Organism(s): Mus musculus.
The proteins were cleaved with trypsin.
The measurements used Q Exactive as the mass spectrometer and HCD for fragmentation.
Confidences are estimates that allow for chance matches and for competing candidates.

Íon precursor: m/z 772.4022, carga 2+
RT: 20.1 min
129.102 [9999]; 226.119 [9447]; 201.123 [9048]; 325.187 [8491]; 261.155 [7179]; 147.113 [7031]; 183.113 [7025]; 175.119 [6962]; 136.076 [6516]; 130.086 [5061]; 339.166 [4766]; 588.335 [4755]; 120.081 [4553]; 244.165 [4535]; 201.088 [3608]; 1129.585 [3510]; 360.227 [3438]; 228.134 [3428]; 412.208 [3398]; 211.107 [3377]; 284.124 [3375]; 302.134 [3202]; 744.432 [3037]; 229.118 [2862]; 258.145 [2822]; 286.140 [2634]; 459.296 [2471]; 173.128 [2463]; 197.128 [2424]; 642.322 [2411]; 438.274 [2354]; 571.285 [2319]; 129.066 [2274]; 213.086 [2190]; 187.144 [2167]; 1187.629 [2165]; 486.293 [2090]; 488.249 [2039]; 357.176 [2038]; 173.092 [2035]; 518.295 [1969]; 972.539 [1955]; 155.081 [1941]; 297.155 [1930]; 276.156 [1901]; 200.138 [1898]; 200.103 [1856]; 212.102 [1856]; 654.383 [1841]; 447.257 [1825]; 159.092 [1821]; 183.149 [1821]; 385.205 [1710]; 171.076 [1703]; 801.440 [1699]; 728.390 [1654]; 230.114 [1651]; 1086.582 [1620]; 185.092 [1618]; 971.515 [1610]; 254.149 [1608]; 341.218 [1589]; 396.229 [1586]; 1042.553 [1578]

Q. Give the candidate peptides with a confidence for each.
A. EVQTNDLK(fo)EVVNK
Estimated confidence: 90%

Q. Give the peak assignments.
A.
129.102 → y1-H2O
130.086 → y1-NH3
147.113 → y1
201.123 → a2
211.107 → b2-H2O
229.118 → b2
261.155 → y2
339.166 → b3-H2O
357.176 → b3
360.227 → y3
459.296 → y4
588.335 → y5
642.322 → b11^2
744.432 → y6
972.539 → y8
1086.582 → y9
1187.629 → y10

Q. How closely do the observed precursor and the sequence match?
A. A theoretical m/z of 772.4018 puts the error at +0.6 ppm.

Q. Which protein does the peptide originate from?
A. Small ribosomal subunit protein eS1 (Rps3a, P97351), residues 175 to 187; the same sequence is also encoded elsewhere (other genes: 1).

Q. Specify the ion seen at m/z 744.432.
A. At m/z 744.432: y6, corresponding to the last 6 residues (KEVVNK), charge 1+.

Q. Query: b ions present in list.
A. b2, b3 and b11.